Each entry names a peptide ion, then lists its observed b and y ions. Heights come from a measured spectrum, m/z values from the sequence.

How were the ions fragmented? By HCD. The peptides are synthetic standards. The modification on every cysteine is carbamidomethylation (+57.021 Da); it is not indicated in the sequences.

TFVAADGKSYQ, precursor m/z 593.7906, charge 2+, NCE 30
938.458=29% <y9>;
877.441=1% <b9>;
839.389=51% <y8>;
768.352=34% <y7>;
697.315=19% <y6>;
582.288=17% <y5>;
525.267=4% <y4>;
490.266=1% <b5>;
469.733=2% <y9²⁺>;
419.229=7% <b4>;
397.172=1% <y3>;
348.192=27% <b3>;
310.140=2% <y2>;
249.123=100% <b2>;
147.076=18% <y1>

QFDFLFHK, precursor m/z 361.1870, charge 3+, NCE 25
806.420=11% <y6>;
691.393=16% <y5>;
651.314=1% <b5>;
544.324=59% <y4>;
538.230=5% <b4>;
477.248=12% <y7²⁺>;
468.224=5% <b7²⁺>;
431.240=100% <y3>;
403.713=42% <y6²⁺>;
391.161=9% <b3>;
346.200=38% <y5²⁺>;
284.172=49% <y2>;
276.134=3% <b2>;
272.666=17% <y4²⁺>;
216.124=14% <y3²⁺>;
147.113=13% <y1>;
142.589=2% <y2²⁺>

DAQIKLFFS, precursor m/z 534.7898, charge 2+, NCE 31
963.530=14% <b8>;
882.508=18% <y7>;
816.461=94% <b7>;
754.450=69% <y6>;
669.393=69% <b6>;
641.366=72% <y5>;
556.309=10% <b5>;
513.271=6% <y4>;
482.269=2% <b8²⁺>;
441.758=2% <y7²⁺>;
428.214=42% <b4>;
400.187=5% <y3>;
335.200=2% <b6²⁺>;
315.130=98% <b3>;
253.118=100% <y2>;
187.071=76% <b2>;
106.050=66% <y1>

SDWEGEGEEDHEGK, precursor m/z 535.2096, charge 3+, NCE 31
1215.476=9% <y11>;
1086.433=41% <y10>;
1029.412=4% <y9>;
900.369=58% <y8>;
843.348=10% <y7>;
758.795=4% <y13²⁺>;
714.305=28% <y6>;
701.281=24% <y12²⁺>;
608.242=39% <y11²⁺>;
585.263=18% <y5>;
543.720=100% <y10²⁺>;
518.188=4% <b4>;
515.210=9% <y9²⁺>;
470.236=22% <y4>;
450.688=38% <y8²⁺>;
389.146=15% <b3>;
333.177=19% <y3>;
235.622=4% <y4²⁺>;
204.134=40% <y2>;
203.066=51% <b2>;
147.113=26% <y1>

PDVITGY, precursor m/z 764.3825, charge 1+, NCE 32
583.309=5% <b6>;
526.287=5% <b5>;
453.234=3% <y4>;
425.239=12% <b4>;
340.150=6% <y3>;
312.155=100% <b3>;
239.103=5% <y2>;
213.087=34% <b2>;
182.081=6% <y1>